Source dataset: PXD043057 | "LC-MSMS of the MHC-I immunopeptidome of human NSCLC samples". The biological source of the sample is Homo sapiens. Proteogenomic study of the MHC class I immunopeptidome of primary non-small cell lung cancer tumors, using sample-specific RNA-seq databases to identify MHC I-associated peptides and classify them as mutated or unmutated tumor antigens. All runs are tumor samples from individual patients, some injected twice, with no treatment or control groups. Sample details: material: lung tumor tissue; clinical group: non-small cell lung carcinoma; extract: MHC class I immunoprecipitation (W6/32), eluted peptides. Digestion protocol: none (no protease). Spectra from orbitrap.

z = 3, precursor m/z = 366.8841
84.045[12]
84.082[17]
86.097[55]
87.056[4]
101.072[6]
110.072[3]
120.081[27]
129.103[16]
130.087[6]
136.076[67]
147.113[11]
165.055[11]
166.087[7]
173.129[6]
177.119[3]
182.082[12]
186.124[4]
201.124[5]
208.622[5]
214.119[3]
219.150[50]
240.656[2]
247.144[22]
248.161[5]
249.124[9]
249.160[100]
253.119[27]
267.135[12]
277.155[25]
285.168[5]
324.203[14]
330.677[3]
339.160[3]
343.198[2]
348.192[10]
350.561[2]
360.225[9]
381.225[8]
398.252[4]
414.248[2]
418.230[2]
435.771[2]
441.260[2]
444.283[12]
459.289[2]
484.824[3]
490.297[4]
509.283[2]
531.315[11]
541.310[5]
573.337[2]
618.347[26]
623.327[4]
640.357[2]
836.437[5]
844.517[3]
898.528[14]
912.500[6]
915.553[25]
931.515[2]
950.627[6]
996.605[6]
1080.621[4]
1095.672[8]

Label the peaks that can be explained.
[(147.11, "y1+ +K"), (360.23, "y3+ +NV"), (459.29, "y4+ +V"), (573.34, "y5+ +N"), (285.17, "b2+ +QR"), (398.25, "b3+ +I"), (640.36, "b5+ +QN"), (129.10, "y1-H2O+"), (130.09, "y1-NH3+"), (343.20, "y3-NH3+"), (381.23, "b3-NH3+"), (509.28, "b4-NH3+"), (623.33, "b5-NH3+"), (836.44, "b7-NH3+"), (418.23, "b7-H2O++"), (101.07, "a1+"), (84.05, "imm(Q-NH3)"), (84.08, "imm(K-NH3)"), (86.10, "imm(L/I)"), (87.06, "imm(N)")]

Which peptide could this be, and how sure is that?
QRIQNVNVK
Confidence in the match: near certain
Competing matches: none